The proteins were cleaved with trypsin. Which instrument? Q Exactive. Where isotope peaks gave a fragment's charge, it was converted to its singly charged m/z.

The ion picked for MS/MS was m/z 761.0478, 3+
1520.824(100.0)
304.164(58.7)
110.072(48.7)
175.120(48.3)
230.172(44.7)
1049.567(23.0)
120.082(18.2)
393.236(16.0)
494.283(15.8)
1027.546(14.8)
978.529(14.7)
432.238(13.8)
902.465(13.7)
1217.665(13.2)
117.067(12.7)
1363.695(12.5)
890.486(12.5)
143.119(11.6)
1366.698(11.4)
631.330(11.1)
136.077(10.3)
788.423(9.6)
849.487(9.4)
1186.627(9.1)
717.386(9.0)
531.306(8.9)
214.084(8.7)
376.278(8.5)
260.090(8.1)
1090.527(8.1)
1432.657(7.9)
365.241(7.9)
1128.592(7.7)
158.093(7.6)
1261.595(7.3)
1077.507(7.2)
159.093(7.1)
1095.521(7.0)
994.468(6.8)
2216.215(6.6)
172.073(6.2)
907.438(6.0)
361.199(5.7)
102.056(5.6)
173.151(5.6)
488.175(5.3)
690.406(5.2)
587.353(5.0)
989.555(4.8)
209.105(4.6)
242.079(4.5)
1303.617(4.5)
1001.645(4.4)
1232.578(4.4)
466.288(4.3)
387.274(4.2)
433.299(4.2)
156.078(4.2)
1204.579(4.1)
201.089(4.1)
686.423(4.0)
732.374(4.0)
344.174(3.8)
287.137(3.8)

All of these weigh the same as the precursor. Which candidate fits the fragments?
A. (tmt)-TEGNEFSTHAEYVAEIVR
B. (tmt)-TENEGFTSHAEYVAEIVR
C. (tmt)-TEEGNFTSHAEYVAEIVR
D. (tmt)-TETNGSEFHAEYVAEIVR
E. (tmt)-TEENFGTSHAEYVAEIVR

A, sequence (tmt)-TEGNEFSTHAEYVAEIVR. b and y ions matched: 15 for A, 13 for B, 13 for C, 13 for D and 13 for E.

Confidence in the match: near certain, 99%
Explained peaks:
175.120: y1
387.274: y3
587.353: y5
686.423: y6
849.487: y7
978.529: y8
1049.567: y9
1186.627: y10
631.330: b4
907.438: b6
994.468: b7
1095.521: b8
1232.578: b9
1303.617: b10
1432.657: b11
158.093: y1-NH3
1077.507: b8-H2O
1204.579: a9
102.056: Imm-E
110.072: Imm-H
120.082: Imm-F
136.077: Imm-Y
230.172: intact tag